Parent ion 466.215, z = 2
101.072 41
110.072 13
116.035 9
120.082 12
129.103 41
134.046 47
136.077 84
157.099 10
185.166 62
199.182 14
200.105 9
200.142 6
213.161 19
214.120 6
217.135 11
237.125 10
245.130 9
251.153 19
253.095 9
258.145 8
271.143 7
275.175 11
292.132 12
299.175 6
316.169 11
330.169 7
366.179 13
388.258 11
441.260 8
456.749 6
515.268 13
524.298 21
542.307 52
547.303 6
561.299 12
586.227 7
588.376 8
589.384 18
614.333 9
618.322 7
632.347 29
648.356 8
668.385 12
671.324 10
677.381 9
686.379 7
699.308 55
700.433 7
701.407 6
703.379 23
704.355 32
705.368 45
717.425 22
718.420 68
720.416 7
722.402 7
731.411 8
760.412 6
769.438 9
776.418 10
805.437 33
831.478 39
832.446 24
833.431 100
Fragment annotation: 134.046 = y1, 251.153 = b2, 366.179 = b3, 699.308 = b6, 116.035 = y1-H2O, 110.072 = imm. H, 120.082 = imm. F
Best hit: IHDFEGVD (very weak, 30%); else something unlisted (moderate, 70%)

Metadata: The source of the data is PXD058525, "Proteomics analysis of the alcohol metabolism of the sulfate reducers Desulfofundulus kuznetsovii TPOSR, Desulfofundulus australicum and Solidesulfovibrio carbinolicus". Sample details: material: cells; genotype: wild type; treatment: electron donor: ethanol; dose: 20 mM; medium: sulfate basal medium with cobalt and vitamin B12; time: mid-exponential phase. Proteins were subjected to digestion with trypsin. Measured on Orbitrap Exploris 480 (HCD).